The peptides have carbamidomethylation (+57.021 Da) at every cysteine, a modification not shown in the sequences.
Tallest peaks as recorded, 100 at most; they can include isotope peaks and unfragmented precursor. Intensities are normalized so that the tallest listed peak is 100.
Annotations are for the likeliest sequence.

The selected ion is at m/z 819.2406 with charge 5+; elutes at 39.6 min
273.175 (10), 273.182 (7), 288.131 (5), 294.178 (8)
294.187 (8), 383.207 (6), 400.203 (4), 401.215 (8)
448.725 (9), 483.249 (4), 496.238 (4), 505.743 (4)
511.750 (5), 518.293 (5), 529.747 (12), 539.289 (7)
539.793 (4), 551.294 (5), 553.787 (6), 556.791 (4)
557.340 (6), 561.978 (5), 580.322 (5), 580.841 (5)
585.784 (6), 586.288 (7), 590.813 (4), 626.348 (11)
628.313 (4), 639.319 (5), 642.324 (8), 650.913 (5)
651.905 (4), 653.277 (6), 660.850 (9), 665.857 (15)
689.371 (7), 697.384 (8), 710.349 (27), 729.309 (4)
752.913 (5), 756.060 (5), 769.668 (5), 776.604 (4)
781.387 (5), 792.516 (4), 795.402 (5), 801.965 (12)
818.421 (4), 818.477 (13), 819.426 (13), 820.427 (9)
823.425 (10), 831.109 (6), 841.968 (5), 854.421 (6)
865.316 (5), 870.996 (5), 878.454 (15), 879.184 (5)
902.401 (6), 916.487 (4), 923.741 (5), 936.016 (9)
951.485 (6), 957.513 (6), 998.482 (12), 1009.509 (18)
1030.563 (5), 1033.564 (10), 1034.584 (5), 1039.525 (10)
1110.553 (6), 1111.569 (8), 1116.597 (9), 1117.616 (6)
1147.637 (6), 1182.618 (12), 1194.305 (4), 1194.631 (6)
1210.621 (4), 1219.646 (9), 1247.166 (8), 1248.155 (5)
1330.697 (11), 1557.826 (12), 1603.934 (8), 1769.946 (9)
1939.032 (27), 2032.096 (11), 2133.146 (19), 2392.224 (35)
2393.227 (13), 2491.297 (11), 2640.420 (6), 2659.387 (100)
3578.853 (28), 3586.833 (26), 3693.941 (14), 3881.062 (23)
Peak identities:
- 294.18: y2
- 383.21: y10(3+)
- 401.22: b3
- 628.31: internal PAVCVT
- 653.28: y5
- 660.85: b12(2+)
- 781.39: y6
- 801.97: y14(2+)
- 831.11: y21(3+)
- 841.97: b16-18(2+)
- 951.49: y8
- 1039.53: b9
- 1110.55: b10
- 1116.60: y19(2+)
- 2032.10: y17
- 2133.15: y18
- 2392.22: y20
- 2393.23: y20 isotope
- 2491.30: y21
- 2659.39: y23
- 3578.85: y32
Candidate: ITWLAESTHALPIPAVCVTYEHLITKPVLGKDEDFK
Reliability: 90%
Close rivals: none found
PTMs: only the fixed ones | Elemental formula: C189H295N45O54S | Calculated monoisotopic mass: 4091.1442 Da | Backbone bonds with an ion: 17 of 35 | Protein match: Bifunctional glutamate/proline--tRNA ligase (Eprs1, B9EIU1) | Position in protein: 607-642 | Residues whose order the peaks leave open: I1-W3, A5-H9, L11-P12, P14-A15, Y20-H22, L23-K26, P27-V28, L29-G30, D32-D34, F35-K36

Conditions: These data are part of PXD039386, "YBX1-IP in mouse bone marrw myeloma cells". Sample source (organism): Mus musculus. The sample: material: bone marrow myeloma cells; treatment: immunoprecipitation with anti-YBX1 antibody; extract: YBX1 immunoprecipitate, in-gel trypsin digest. Cleavage enzyme: trypsin. How were the spectra acquired? On Q Exactive HF, using CID.